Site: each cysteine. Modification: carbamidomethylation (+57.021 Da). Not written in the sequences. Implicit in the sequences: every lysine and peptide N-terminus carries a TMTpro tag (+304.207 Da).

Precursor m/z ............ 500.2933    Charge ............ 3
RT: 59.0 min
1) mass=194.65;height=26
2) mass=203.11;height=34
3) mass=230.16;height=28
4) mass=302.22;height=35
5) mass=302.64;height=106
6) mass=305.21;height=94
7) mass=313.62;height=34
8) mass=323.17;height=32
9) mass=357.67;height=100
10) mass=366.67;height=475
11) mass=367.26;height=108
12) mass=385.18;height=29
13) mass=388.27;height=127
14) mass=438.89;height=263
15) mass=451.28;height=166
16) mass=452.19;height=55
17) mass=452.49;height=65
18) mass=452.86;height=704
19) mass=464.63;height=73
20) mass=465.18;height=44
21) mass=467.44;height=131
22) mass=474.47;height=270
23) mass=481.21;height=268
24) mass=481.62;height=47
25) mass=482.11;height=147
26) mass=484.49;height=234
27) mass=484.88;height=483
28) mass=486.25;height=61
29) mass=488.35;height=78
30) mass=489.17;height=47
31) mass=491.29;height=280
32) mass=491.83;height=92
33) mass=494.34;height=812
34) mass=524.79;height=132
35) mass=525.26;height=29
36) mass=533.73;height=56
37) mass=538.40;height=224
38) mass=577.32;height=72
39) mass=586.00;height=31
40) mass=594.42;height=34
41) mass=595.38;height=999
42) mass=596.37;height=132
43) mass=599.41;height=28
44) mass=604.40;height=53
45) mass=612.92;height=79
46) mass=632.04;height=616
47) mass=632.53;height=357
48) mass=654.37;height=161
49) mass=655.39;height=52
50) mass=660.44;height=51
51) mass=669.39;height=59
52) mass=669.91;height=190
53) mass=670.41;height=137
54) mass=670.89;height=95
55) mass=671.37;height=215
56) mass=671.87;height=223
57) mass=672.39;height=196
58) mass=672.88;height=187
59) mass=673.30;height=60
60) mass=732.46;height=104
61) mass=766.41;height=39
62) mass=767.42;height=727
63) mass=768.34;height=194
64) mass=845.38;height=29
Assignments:
* 451.28 = y1 +K
* 538.40 = y2 +S
* 595.38 = y3 +G
* 732.46 = y4 +H
* 366.67 = y4^2
* 491.29 = b1 +W
* 654.37 = b2 +Y
* 767.42 = b3 +L
* 452.86 = b4^2 +H
* 481.21 = b5^2 +G
* 524.79 = b6^2 +S
* 577.32 = y3-H2O
* 357.67 = y4-H2O^2
* 494.34 = parent-H2O^3
* 452.19 = y1 13C
* 596.37 = y3 13C
* 655.39 = b2 13C
* 768.34 = b3 13C
Possible peptides:
1. WYLHGSK - confident
Mass error: -0.6 ppm | Matched intensity: 51% | Order not shown by the fragments: none

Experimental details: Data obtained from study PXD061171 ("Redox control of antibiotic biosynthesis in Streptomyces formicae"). Sample from Streptomyces formicae. Conditions of this sample: material: whole-cell biomass; medium: SFM agar; time: 5 days growth. Proteins were digested with trypsin. Instrument used: Orbitrap Eclipse. Fragmentation used: CID. Expect fragment mass errors of up to 0.5 m/z.